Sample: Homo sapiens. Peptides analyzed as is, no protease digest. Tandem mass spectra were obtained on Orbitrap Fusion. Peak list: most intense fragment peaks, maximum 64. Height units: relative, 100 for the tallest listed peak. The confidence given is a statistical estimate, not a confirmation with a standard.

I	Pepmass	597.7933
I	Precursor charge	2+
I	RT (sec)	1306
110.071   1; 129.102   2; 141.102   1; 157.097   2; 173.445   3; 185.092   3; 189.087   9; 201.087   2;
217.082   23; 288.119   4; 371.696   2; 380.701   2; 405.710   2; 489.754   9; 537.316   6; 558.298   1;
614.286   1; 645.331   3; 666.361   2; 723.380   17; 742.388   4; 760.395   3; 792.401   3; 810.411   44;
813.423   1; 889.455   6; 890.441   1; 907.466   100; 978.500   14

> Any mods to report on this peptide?
No, none.

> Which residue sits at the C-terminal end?
Phenylalanine, symbol F.

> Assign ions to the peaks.
int PS-28 at 157.097, int PS at 185.092, a2 at 189.087, int EA at 201.087, b2 at 217.082, b3 at 288.119, y7^2 at 405.710, y9^2 at 489.754, y4 at 537.316, int PSGESR at 614.286, y5 at 666.361, y6 at 723.380, y7-18 at 792.401, y7 at 810.411, y8-18 at 889.455, y8-17 at 890.441, y8 at 907.466, y9 at 978.500

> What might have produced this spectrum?
SEAPSGESRKF (99%)

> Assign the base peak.
m/z 907.466 is due to y8, that is, the last 8 residues (PSGESRKF), charge 1+.